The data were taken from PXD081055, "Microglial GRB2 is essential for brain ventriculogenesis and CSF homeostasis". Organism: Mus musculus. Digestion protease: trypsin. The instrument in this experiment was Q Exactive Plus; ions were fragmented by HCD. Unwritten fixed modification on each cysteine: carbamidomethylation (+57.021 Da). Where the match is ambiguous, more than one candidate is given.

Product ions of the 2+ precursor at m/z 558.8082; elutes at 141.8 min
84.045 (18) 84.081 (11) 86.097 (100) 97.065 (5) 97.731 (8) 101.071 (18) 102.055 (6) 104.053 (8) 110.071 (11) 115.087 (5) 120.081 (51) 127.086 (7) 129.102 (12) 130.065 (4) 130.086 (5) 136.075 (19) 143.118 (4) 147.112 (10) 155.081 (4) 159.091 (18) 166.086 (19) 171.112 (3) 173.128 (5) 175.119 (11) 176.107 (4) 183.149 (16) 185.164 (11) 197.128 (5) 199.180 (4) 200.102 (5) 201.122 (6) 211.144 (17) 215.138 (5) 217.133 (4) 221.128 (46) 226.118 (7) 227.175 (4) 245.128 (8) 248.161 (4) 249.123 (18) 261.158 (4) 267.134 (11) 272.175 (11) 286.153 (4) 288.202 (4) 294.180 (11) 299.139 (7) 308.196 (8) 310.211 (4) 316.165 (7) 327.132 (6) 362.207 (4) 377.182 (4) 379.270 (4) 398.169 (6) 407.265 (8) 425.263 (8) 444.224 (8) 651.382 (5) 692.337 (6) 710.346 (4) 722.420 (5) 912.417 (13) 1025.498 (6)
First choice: LPPVPFAQTF
Estimated probability: 0.99
Chemical formula: C56H81N11O13 | Monoisotopic mass: 1115.6015 Da | Explained intensity: 53% | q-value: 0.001 | Residues the ladder does not order: L1-P2, P5-F6
Fragment assignments:
84.045 (18)[immonium Q-NH3] 84.081 (11)[?] 86.097 (100)[immonium L/I] 97.065 (5)[?] 97.731 (8)[?] 101.071 (18)[immonium Q] 102.055 (6)[?] 104.053 (8)[?] 110.071 (11)[?] 115.087 (5)[?] 120.081 (51)[immonium F] 127.086 (7)[?] 129.102 (12)[?] 130.065 (4)[?] 130.086 (5)[?] 136.075 (19)[?] 143.118 (4)[?] 147.112 (10)[?] 155.081 (4)[?] 159.091 (18)[?] 166.086 (19)[y1] 171.112 (3)[?] 173.128 (5)[?] 175.119 (11)[?] 176.107 (4)[?] 183.149 (16)[a2] 185.164 (11)[?] 197.128 (5)[int. PV] 199.180 (4)[?] 200.102 (5)[int. AQ] 201.122 (6)[?] 211.144 (17)[b2] 215.138 (5)[?] 217.133 (4)[int. PF-CO] 221.128 (46)[?] 226.118 (7)[?] 227.175 (4)[?] 245.128 (8)[int. PF] 248.161 (4)[?] 249.123 (18)[y2-H2O] 261.158 (4)[?] 267.134 (11)[y2] 272.175 (11)[?] 286.153 (4)[?] 288.202 (4)[?] 294.180 (11)[int. PPV] 299.139 (7)[?] 308.196 (8)[b3] 310.211 (4)[?] 316.165 (7)[int. PFA] 327.132 (6)[?] 362.207 (4)[?] 377.182 (4)[y3-H2O] 379.270 (4)[a4] 398.169 (6)[?] 407.265 (8)[b4] 425.263 (8)[?] 444.224 (8)[int. PFAQ] 651.382 (5)[b6] 692.337 (6)[y6-H2O] 710.346 (4)[y6] 722.420 (5)[b7] 912.417 (13)[?] 1025.498 (6)[?]